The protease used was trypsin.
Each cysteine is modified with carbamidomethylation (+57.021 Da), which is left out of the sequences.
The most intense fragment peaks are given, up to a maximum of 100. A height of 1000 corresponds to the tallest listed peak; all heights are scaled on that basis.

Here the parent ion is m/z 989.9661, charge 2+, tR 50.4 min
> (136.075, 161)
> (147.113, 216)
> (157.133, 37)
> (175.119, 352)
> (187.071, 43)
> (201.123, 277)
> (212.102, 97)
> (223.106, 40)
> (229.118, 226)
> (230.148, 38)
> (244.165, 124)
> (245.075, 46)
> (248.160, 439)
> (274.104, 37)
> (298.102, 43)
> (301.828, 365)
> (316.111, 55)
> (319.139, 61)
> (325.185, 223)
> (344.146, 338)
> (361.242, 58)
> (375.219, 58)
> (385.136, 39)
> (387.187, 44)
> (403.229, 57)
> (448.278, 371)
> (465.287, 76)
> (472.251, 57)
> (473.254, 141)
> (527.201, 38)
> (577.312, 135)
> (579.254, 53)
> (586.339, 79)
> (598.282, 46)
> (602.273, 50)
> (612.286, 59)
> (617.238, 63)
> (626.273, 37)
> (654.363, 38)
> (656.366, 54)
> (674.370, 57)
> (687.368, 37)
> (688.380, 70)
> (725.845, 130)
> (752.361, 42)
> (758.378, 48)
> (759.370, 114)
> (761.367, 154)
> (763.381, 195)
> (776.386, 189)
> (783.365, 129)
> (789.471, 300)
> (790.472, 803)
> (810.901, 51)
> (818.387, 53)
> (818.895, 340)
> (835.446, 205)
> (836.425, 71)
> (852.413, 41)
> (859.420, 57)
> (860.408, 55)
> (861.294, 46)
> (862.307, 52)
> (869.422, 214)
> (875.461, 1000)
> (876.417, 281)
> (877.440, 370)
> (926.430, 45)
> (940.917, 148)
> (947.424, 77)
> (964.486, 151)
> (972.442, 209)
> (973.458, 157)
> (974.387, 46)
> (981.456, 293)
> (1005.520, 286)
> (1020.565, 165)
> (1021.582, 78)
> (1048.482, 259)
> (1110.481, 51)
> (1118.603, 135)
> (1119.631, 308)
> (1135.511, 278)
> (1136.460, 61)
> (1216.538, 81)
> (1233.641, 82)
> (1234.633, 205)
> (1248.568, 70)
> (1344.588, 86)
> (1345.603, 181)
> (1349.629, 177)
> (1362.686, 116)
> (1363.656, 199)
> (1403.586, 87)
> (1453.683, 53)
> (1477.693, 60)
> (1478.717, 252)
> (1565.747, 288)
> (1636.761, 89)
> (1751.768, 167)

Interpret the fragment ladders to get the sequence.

Precursor (2+) at m/z 989.9661: neutral mass 1977.918 Da.

y fragments, read from the C-terminus, starting with one water and one proton (19.018):
y1 147.113: +128.095 = K
y2 248.160: +101.047 = T
y3 361.242: +113.082 = L/I
y4 448.278: +87.036 = S
y5 577.312: +129.034 = E
y6 763.381: +186.069 = W
y7 877.440: +114.059 = N
y8 1005.520: +128.080 = K
y9 1118.603: +113.083 = L/I
y10 1233.641: +115.038 = D
y11 1362.686: +129.045 = E
y12 1477.693: +115.007 = D
Interval from the last y ion to the full peptide (MH+): 501.23 = residues not identified by this step

b ions: N-terminus first, starting mass one proton (1.007):
b2 229.118: +228.111 = possibly D + L/I, or E + V, or M + P
b3 344.146: +115.028 = D
b ion 617.238: +273.092 = possibly S + W
b ion 861.294: +244.056 = possibly D + E
b ion 974.387: +113.093 = L/I
b ion 1216.538: +242.151 = possibly K + N

Given the precursor mass, the b ion at 344.146 and the y ion at 1477.693 break bonds that are 158.09 apart: residues not identified by this step

The steps fix <gap 228.111>D<gap 158.09>DEDLKNWESLTK, where a mass stands for residues that they leave open. I and L are not distinguished.

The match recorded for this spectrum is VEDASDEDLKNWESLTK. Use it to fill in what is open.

VE accounts for the 228.111 gap (calc. 228.111).
AS accounts for the 158.09 gap (calc. 158.069).
The peptide's calculated mass is 1977.917 Da.

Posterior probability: 99%
Fragment ions: 248.160 [y2] | 448.278 [y4] | 877.440 [y7] | 344.146 [b3] | 981.456 [precursor-NH3++] | 1005.520 [y8] | 201.123 [a2] | 229.118 [b2] | 147.113 [y1] | 763.381 [y6] | 1118.603 [y9] | 577.312 [y5] | 1362.686 [y11] | 1233.641 [y10] | 1216.538 [b11] | 617.238 [b6] | 1477.693 [y12] | 361.242 [y3] | 859.420 [y7-H2O] | 316.111 [int. EDA] | 860.408 [y7-NH3] | 818.387 [y14++] | 861.294 [b8] | 974.387 [b9] | 298.102 [int. EDA-H2O] | 230.148 [y2-H2O] | 274.104 [int. DAS]